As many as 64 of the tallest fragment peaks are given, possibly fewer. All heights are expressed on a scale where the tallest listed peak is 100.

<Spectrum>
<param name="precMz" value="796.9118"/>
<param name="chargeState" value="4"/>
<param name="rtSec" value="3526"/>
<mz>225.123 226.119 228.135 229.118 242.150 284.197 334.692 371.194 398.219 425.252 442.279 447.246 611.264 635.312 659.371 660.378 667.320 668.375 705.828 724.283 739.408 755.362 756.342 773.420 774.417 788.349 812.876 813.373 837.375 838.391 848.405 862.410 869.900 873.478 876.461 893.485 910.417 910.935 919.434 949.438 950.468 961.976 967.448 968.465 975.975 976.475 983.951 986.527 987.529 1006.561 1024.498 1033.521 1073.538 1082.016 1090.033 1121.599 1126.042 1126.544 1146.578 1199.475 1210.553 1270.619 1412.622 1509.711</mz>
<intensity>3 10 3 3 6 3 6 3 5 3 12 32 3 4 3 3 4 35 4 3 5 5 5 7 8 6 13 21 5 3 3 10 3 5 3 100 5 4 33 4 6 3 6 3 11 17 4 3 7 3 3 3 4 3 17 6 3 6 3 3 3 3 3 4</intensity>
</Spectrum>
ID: IVATNESGKDEHEVDVNILDIPGAPEGPLR 90%
PTMs: none
Precursor error: +4.2 ppm
Matched intensity: 73%
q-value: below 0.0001
Observed mass: 3183.618 Da
Interpreted peaks:
893.49 y9
668.38 y6
919.43 b17²⁺
447.25 y9²⁺
813.37 b15²⁺ 13C
1090.03 b20²⁺
976.48 b18²⁺ 13C
812.88 b15²⁺
442.28 y4
975.98 b18²⁺
862.41 b16²⁺
226.12 internal-PGA
1121.60 y11
967.45 b18-NH3²⁺
334.69 y6²⁺
1126.54 b11-H2O
755.36 b14²⁺
910.42 b17-H2O²⁺
739.41 y7
705.83 b13²⁺
1509.71 b14
228.14 internal-NI
229.12 internal-EV
1006.56 y10
425.25 y4-NH3
284.20 b3
1146.58 b21²⁺
876.46 y9-NH3
1270.62 y24-NH3²⁺
Probable second peptide in the scan: LQESEVHSIYTLNVNGQEVVK, 3+, precursor 796.08. Ions: b2 242.15, b3 371.19, y6 659.37, y7 773.42, y9 986.53

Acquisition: The digest was prepared with trypsin. Dissociation method: HCD.